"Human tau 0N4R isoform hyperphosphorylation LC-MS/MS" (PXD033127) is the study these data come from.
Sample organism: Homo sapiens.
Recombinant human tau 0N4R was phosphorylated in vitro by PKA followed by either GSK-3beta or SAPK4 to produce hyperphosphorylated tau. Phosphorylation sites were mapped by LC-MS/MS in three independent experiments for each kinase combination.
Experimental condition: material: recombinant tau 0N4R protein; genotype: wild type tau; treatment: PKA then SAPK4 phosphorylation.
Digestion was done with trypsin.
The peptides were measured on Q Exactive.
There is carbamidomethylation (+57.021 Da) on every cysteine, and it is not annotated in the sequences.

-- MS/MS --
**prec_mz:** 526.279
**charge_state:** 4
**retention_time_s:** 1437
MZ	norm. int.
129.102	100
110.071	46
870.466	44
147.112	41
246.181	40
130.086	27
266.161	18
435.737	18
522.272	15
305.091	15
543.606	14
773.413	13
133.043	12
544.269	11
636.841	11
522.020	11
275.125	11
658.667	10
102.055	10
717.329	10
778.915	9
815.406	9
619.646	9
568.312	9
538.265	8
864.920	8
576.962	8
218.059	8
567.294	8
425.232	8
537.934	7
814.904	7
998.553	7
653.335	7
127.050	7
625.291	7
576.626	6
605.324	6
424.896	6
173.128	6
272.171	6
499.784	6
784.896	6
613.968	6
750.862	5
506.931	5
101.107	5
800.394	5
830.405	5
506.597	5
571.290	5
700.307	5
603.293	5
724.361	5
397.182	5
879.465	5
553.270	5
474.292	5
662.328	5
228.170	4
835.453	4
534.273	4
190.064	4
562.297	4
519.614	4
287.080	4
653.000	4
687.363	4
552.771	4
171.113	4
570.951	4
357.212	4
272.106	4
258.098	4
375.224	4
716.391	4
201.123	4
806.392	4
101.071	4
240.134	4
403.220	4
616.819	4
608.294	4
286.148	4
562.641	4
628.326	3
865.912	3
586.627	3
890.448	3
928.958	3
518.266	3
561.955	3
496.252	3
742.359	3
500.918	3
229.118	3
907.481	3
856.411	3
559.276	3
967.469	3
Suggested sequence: KCGSLGNIHHKPGGGQVEVK (high)
PTMs: only the fixed ones
Formula: C89H148N30O27S
Theoretical neutral mass: 2101.0851 Da
Explained intensity: 80%
Bond coverage: 17 of 19
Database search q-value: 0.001
Protein: Microtubule-associated protein tau (MAPT, P10636)
Species: Homo sapiens
Measured neutral mass: 2101.087 Da
Termini: one end was not made by the enzyme
Fragment ions:
- 147.112: y1
- 246.181: y2
- 375.224: y3
- 474.292: y4
- 716.391: y7
- 773.413: y8
- 870.466: y9
- 435.737: y9 2+
- 998.553: y10
- 499.784: y10 2+
- 568.312: y11 2+
- 636.841: y12 2+
- 424.896: y12 3+
- 778.915: y15 2+
- 519.614: y15 3+
- 835.453: y16 2+
- 907.481: y18 2+
- 605.324: y18 3+
- 658.667: y19 3+
- 603.293: b6
- 717.329: b7
- 830.405: b8
- 967.469: b9
- 552.771: b10 2+
- 616.819: b11 2+
- 500.918: b15 3+
- 814.904: b16 2+
- 543.606: b16 3+
- 576.626: b17 3+
- 928.958: b18 2+
- 619.646: b18 3+
- 129.102: y1-H2O
- 130.086: y1-NH3
- 228.170: y2-H2O
- 357.212: y3-H2O
- 628.326: y12-NH3 2+
- 272.106: b2-NH3
- 700.307: b7-NH3
- 608.294: b11-NH3 2+
- 742.359: b15-NH3 2+
- 806.392: b16-NH3 2+
- 101.107: a1
- 522.020: prec-NH3 4+
- 171.113: int LG
- 173.128: int SL-CO
- 190.064: int CG-CO
- 201.123: int SL
- 218.059: int CG
- 229.118: int VE
- 266.161: int HK
- 275.125: int HH
- 287.080: int CGS-H2O
- 305.091: int CGS
- 397.182: int PGGGQ
- 403.220: int HHK
- 496.252: int PGGGQV
- 101.071: imm Q
- 102.055: imm E
- 110.071: imm H
- 133.043: imm C(cam)
- 425.232: y12 3+ isotope
- 522.272: prec-NH3 4+ isotope
- 553.270: b10 2+ isotope
- 576.962: b17 3+ isotope
- 815.406: b16 2+ isotope